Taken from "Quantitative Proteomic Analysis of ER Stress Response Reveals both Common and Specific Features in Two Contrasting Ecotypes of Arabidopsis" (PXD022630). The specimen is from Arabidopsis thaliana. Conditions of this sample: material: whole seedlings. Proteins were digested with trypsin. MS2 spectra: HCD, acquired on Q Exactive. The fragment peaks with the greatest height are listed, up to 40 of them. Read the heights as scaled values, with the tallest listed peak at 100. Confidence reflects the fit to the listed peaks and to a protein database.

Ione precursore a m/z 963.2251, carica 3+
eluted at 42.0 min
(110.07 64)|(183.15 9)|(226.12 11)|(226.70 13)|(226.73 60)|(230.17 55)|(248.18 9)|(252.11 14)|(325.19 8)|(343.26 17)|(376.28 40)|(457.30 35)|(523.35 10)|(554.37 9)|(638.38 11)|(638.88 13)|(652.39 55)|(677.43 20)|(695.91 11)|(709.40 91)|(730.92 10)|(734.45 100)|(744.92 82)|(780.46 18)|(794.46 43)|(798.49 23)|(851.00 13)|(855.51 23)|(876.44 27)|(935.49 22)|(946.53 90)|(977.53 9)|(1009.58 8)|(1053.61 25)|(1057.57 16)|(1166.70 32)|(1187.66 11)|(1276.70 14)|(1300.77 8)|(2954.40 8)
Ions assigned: 110.07 immonium H; 226.12 int. QP; 230.17 intact tag; 252.11 int. HN; 343.26 b_1; 376.28 y_1; 457.30 b_2; 523.35 y_2; 554.37 b_3; 652.39 b_10^2; 677.43 y_4; 709.40 b_11^2; 734.45 y_5; 744.92 b_12^2; 780.46 b_5-H2O; 794.46 b_13^2; 798.49 b_5; 851.00 b_14^2; 855.51 b_6; 946.53 y_7; 1053.61 b_8; 1057.57 y_8-NH3; 1166.70 b_9; 1187.66 y_9; 1300.77 y_10
Suggested sequence: [TMT6plex]-LNPPFGPTLHNAVLLQPDGPGFK[TMT6plex]
Probability correct: 99%
Not ruled out: none in contention
Mods: a TMT 6/10/11-plex tag on the N-terminus and a TMT 6/10/11-plex tag on K23
Chemical formula: C130[13C]8H213N31[15N]2O34
Calculated mass: 2886.6162 Da
Error: +12.9 ppm
Backbone bonds with an ion: 17 of 22
Observed mass: 2886.653 Da
Order taken from the database: P4-F5, P7-T8, L15-Q16, P17-D18, P20-G21